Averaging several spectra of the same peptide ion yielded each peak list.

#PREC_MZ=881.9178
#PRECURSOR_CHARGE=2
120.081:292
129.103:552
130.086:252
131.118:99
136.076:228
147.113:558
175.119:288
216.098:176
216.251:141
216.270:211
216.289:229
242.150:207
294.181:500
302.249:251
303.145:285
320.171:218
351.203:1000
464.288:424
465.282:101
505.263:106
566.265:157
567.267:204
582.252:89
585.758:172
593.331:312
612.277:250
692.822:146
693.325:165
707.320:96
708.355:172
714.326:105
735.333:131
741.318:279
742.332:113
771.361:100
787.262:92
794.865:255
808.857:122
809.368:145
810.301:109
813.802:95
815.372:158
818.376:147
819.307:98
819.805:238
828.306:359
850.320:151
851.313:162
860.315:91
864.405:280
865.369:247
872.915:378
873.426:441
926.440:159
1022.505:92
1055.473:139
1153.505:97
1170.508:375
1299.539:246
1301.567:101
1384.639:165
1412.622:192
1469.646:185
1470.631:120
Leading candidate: YRYEEGKEDELGFK
Match confidence: very strong
Modifications: none | Theoretical neutral mass: 1761.8210 Da | Share of listed intensity explained: 63%
Assignments:
m/z 120.081: imm. F
m/z 129.103: y1-H2O+
m/z 130.086: y1-NH3+
m/z 136.076: imm. Y
m/z 147.113: y1+
m/z 294.181: y2+
m/z 303.145: b2-NH3+
m/z 320.171: b2+
m/z 351.203: y3+
m/z 464.288: y4+
m/z 567.267: y10-H2O++
m/z 585.758: b9++
m/z 593.331: y5+
m/z 612.277: b4+
m/z 708.355: y6+
m/z 735.333: b12++
m/z 741.318: b5+
m/z 742.332: b5+ iso1
m/z 808.857: b13++
m/z 809.368: b13++ iso1
m/z 872.915: prec-H2O++
m/z 873.426: prec-NH3++
m/z 926.440: b7+
m/z 1022.505: y9+
m/z 1055.473: b8+
m/z 1153.505: b9-NH3+
m/z 1170.508: b9+
m/z 1299.539: b10+
m/z 1384.639: a11+
m/z 1412.622: b11+
m/z 1469.646: b12+
m/z 1470.631: b12+ iso1

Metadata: Species of origin: Escherichia coli. Fragmentation = HCD.